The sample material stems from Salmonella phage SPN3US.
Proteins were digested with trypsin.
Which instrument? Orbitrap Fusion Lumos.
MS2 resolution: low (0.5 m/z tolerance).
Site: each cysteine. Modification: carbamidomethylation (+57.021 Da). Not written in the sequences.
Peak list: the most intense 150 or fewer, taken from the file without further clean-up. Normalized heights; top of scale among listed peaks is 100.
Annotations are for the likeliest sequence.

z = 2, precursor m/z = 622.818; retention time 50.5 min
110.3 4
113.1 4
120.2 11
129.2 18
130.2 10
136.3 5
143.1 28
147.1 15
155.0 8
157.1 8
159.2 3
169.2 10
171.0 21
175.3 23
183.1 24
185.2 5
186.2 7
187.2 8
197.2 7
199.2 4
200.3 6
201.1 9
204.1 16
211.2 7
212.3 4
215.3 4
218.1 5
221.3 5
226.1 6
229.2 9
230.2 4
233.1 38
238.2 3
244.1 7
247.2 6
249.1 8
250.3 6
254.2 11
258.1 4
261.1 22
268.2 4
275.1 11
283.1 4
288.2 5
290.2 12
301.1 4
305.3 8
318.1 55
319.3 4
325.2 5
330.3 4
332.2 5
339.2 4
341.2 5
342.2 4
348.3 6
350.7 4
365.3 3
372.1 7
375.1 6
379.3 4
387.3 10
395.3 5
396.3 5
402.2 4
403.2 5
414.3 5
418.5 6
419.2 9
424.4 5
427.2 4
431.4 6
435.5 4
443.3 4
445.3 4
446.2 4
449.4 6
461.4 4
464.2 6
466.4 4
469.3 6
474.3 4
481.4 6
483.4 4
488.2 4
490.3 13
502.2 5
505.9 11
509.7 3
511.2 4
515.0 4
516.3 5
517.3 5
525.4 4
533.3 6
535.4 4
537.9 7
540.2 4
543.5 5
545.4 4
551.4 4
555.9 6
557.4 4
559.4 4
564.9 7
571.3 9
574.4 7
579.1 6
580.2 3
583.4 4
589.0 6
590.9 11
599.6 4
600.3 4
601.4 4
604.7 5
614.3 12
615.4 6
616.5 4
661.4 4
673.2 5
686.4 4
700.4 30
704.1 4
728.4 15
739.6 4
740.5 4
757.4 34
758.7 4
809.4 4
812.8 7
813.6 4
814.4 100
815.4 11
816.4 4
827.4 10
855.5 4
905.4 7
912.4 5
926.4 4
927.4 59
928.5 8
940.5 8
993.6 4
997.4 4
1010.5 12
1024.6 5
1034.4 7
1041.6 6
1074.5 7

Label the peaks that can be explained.
- 143.1: a2
- 157.1: y1-H2O
- 171.0: b2
- 290.2: y2 or a3
- 318.1: b3
- 419.2: y3
- 488.2: b5
- 490.3: y4
- 545.4: b6
- 700.4: y6
- 757.4: y7
- 814.4: y8
- 815.4: y8 isotope
- 927.4: y9
- 928.5: y9 isotope
- 1074.5: y10

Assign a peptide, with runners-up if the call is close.
AVM[Oxidation]LGGPLAEDR
Match probability: 99%

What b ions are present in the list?
b2, b3, b5 and b6.